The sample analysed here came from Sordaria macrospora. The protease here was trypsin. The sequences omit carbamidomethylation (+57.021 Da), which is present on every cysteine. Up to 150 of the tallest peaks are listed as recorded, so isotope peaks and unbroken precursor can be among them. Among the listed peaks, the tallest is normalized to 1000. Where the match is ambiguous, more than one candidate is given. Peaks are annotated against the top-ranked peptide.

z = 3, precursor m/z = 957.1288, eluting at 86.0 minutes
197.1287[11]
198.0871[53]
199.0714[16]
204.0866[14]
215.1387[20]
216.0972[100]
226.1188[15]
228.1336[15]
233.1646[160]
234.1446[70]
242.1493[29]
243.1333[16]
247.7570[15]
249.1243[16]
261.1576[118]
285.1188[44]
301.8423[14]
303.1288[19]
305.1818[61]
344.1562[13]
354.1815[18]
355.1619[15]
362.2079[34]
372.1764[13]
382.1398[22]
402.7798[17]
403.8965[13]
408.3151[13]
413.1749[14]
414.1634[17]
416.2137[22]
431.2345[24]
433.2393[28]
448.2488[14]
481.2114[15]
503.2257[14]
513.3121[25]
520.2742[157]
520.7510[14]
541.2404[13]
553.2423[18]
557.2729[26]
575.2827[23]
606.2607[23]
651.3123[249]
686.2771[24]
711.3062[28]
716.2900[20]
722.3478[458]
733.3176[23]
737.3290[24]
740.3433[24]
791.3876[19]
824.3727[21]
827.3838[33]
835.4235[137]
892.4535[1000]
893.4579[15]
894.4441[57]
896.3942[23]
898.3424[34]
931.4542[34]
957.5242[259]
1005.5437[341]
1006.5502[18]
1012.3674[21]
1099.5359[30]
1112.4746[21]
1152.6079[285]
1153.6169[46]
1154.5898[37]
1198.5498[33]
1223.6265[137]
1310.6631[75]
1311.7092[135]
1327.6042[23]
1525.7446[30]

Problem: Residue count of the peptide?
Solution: Residues: 28.

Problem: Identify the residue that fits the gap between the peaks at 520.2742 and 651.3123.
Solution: Here the gap is 131.0381, a match for methionine (M) with its residue mass of 131.0405.

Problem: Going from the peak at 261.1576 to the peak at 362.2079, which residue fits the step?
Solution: Spacing 101.0503 -> threonine (T), residue mass 101.0477.

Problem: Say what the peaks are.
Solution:
892.4535  y9
722.3478  y7
1005.5437  y10
1152.6079  y11
651.3123  y6
233.1646  a2
520.2742  y5
835.4235  y8
1223.6265  y12
261.1576  b2
216.0972  internal SQ
1310.6631  y13
234.1446  y2
305.1818  y3
198.0871  internal SQ-H2O
1153.6169  y11 M+1
285.1188  internal SSQ-H2O
362.2079  b3
1198.5498  b12-H2O
827.3838  b8
1525.7446  y15
242.1493  internal GLA
433.2393  y4
431.2345  b4-H2O
1327.6042  b13-NH3
575.2827  b6-H2O
416.2137  y4-NH3
1112.4746  b11-NH3
303.1288  internal SSQ
1006.5502  y10 M+1
249.1243  internal FT
893.4579  y9 M+1
344.1562  internal QSQ

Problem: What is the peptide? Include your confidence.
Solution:
1. LFTSGSFSSSQSQSQSAFIGLAMSQASK (0.99)